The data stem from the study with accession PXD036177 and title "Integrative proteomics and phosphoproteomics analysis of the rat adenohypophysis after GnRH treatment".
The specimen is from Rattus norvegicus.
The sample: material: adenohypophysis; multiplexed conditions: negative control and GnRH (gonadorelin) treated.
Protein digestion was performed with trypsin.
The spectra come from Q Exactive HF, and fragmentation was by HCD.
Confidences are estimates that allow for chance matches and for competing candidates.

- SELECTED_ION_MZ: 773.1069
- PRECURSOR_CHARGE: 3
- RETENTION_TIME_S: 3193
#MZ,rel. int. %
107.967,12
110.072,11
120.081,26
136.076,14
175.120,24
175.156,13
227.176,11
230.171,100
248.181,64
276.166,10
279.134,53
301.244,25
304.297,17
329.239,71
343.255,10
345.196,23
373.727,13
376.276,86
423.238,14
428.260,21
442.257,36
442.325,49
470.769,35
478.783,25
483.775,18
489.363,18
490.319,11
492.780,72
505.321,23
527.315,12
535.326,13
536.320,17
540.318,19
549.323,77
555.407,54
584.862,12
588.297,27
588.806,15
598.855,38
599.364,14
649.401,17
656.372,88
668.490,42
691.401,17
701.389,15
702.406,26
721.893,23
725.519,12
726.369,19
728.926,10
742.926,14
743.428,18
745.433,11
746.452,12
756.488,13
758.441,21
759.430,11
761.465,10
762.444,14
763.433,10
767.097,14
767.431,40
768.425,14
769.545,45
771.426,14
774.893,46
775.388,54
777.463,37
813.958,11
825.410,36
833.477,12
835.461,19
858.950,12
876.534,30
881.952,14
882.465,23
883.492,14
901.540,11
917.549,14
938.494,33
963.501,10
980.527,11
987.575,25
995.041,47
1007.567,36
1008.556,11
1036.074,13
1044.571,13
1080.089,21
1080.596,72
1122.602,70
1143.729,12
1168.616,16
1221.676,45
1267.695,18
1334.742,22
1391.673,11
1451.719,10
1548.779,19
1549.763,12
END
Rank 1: [+229.1629]-VILITPPPLC[+57.0215]EAAWEK[+229.1629] with a sodium ion in place of a proton (+21.982 Da) (unlocalised)
Conf.: 90%
Protein's organism: Rattus norvegicus
Ions assigned: 230.171 (cleaved tag); 301.244 (a1); 329.239 (b1); 376.276 (y1); 442.325 (b2); 505.321 (y2); 555.407 (b3); 668.490 (b4); 691.401 (y3); 726.369 (y10++); 762.444 (y4); 767.097 (parent-H2O+++); 767.431 (parent-NH3+++); 769.545 (b5); 774.893 (y11++); 775.388 (y11++ M+1); 825.410 (y12++); 833.477 (y5); 881.952 (y13++); 938.494 (y14++); 995.041 (y15++); 1451.719 (y10); 1548.779 (y11)